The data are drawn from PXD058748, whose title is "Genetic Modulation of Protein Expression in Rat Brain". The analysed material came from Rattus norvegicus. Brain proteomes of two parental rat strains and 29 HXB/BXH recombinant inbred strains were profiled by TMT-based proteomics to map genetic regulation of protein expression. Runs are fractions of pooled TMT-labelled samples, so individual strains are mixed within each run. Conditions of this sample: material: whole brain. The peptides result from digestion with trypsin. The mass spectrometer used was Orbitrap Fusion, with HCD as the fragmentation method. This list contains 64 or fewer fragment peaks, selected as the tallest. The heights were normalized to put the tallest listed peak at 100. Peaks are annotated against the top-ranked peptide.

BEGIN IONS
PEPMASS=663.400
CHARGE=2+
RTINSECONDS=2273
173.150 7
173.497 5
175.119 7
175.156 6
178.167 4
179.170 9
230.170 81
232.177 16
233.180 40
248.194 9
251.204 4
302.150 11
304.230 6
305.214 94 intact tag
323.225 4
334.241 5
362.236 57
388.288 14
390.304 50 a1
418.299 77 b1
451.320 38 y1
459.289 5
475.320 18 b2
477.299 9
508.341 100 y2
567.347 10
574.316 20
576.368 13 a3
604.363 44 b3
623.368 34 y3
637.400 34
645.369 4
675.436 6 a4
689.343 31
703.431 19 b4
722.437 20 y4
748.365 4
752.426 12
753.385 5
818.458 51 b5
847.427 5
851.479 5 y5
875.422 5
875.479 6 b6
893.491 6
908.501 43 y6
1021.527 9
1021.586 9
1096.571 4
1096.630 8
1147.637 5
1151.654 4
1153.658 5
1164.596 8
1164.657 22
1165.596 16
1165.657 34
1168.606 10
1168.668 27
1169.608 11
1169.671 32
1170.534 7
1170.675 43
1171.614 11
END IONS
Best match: (+304.21)-IGEVDGK(+304.21)
Est. probability: 0.50
Not ruled out: (+304.21)-LGEVDGK(+304.21) (0.50)
Leucine and isoleucine cannot be told apart here.